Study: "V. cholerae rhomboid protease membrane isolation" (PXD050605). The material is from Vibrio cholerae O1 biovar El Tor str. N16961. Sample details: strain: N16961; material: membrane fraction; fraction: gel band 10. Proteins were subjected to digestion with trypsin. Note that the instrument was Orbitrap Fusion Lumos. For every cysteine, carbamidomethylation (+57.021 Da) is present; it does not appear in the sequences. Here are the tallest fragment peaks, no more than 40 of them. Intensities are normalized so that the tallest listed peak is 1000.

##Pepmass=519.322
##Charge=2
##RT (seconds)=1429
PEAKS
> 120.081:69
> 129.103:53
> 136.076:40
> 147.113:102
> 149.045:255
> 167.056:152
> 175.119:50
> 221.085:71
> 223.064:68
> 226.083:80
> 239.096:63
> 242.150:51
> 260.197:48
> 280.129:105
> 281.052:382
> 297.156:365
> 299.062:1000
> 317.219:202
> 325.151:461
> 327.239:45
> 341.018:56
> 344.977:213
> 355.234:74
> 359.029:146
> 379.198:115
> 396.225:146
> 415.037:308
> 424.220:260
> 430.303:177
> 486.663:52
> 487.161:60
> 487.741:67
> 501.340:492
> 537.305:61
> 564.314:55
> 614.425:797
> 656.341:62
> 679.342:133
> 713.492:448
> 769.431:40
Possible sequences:
* (-17.03)-QNVVLALGLK - confident, 99%
Formula: C48H84N12O13; Bonds covered: 8 of 9; Protein match: P-type Zn(2+) transporter (VC_1033, Q9KT72); Protein positions: 715-724; Protein's organism: Vibrio cholerae
Annotation: 129.103 [y(1)-H2O]; 147.113 [y(1)]; 226.083 [b(2)]; 242.150 [internal-ALG]; 260.197 [y(2)]; 297.156 [a(3)]; 317.219 [y(3)]; 325.151 [b(3)]; 355.234 [internal-LALG]; 396.225 [a(4)]; 424.220 [b(4)]; 430.303 [y(4)]; 501.340 [y(5)]; 537.305 [b(5)]; 614.425 [y(6)]; 713.492 [y(7)]